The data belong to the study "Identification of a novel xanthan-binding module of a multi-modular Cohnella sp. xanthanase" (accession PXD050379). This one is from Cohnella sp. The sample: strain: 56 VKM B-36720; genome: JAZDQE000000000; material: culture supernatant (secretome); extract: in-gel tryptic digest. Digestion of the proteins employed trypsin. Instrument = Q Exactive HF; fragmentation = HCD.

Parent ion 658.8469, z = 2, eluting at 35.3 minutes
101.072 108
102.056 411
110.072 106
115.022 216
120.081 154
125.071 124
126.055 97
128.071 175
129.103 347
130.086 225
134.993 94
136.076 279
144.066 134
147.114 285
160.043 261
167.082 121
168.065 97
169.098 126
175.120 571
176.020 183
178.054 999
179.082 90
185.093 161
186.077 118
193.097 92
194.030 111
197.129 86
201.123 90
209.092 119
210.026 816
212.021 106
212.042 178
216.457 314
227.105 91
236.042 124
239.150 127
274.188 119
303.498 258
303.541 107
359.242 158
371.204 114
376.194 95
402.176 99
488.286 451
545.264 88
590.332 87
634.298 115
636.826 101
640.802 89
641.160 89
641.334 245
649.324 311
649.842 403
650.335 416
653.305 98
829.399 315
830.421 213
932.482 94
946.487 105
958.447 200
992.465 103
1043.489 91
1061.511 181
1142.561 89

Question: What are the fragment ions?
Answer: 175.12 [y1 +R], 359.24 [y3 +LA], 488.29 [y4 +E], 946.49 [y8], 1061.51 [y9 +D], 371.20 [b3 +VRD], 829.40 [b7], 958.45 [b8 +E], 1142.56 [b10 +LA], 1043.49 [y9-H2O], 239.15 [b2-NH3], 649.84 [p-H2O++], 650.34 [p-NH3++], 102.06 [imm. E]

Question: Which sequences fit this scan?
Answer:
1. VRDLTEDELAR - 98%

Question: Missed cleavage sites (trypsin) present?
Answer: 1, located after R2.